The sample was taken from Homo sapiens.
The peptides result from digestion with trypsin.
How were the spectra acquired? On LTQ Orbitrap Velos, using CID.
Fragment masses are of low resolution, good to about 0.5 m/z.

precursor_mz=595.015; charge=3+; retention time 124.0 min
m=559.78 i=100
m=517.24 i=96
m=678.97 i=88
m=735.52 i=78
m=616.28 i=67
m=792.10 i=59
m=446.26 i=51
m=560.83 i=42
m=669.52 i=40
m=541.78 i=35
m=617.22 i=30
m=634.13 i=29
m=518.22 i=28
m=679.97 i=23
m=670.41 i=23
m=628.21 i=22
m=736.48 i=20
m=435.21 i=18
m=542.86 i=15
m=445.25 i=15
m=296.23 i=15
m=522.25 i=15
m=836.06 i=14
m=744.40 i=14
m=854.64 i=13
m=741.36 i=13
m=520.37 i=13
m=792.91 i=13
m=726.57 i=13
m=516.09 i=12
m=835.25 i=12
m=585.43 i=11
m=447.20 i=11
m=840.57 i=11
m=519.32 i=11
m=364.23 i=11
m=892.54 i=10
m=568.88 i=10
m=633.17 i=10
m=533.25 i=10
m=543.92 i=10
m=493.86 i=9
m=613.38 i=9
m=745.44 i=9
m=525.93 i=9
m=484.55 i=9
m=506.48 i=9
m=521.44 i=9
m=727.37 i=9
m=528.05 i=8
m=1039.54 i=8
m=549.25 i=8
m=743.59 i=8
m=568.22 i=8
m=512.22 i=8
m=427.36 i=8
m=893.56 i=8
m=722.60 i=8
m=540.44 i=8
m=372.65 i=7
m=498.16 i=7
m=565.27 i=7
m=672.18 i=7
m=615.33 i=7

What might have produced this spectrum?
LSIITK[+8.0142]DLFQVAFNR[+10.0083]
How sure: 0.99

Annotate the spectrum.
b3-H2O: 296.23
y6++: 372.65
b4: 427.36
y3: 446.26
y3 13C: 447.20
y4: 517.24
y4 13C: 518.22
b9++: 520.37
y5: 616.28
y5 13C: 617.22
y10++: 628.21
b11++: 634.13
b12++: 669.52
y11++: 678.97
y12++: 735.52
y6: 744.40
y13++: 792.10
b8: 892.54
b9: 1039.54

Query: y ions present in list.
y3, y4, y5, y6, y10, y11, y12 and y13.

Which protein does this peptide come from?
Cytoplasmic dynein 1 heavy chain 1 (DYNC1H1, Q14204), residues 3856 to 3870.